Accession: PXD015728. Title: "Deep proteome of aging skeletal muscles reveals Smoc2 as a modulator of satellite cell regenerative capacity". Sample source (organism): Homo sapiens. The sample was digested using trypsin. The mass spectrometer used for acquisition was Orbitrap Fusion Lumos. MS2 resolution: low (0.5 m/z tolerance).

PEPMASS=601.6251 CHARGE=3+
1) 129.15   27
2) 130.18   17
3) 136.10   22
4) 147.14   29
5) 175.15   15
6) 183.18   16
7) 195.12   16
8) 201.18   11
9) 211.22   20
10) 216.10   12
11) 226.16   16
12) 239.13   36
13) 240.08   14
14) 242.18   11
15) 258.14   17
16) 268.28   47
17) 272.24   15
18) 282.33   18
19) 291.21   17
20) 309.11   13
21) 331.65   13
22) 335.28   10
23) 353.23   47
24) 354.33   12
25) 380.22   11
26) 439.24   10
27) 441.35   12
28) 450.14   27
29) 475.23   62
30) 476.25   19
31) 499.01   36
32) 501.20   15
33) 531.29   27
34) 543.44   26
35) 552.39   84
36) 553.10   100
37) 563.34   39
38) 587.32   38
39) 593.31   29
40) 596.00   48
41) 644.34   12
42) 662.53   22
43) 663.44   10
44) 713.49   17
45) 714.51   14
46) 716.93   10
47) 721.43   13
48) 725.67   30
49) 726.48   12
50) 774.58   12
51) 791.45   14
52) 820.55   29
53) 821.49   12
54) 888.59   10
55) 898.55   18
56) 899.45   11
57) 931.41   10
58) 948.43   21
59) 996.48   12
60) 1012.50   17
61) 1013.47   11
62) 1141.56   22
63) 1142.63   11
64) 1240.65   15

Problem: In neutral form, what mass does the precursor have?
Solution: Using (m/z − 1.00728) × 3, the mass is 1801.853 Da.

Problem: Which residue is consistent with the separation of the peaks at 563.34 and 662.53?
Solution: gap=99.19; residue=valine (V); residue mass=99.07

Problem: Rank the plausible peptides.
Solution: {"HTNPIVENGQTHPCQK": "confident"}

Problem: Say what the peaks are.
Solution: 147.14 [y1] | 475.23 [y4] | 898.55 [y8] | 1012.50 [y9] | 1141.56 [y10] | 1240.65 [y11] | 725.67 [y13++] | 239.13 [b2] | 353.23 [b3] | 563.34 [b5] | 282.33 [b5++] | 662.53 [b6] | 331.65 [b6++] | 791.45 [b7] | 553.10 [b15+++] | 129.15 [y1-H2O] | 258.14 [y2-NH3] | 716.93 [y13-H2O++] | 644.34 [b6-H2O] | 587.32 [b11-H2O++] | 211.22 [a2] | 450.14 [b4 or y8++] | 713.49 [b13++ or y6] | 596.00 [precursor-H2O+++] | 354.33 [b3 M+1] | 476.25 [y4 M+1] | 663.44 [b6 M+1] | 899.45 [y8 M+1] | 1013.47 [y9 M+1] | 1142.63 [y10 M+1]

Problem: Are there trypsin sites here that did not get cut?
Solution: No missed cleavages.

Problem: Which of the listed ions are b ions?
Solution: b2, b3, b5, b6, b7 and b15.

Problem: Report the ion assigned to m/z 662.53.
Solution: m/z 662.53 = b6; the first 6 residues (HTNPIV), charge 1+.

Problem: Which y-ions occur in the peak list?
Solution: y1, y4, y8, y9, y10, y11 and y13.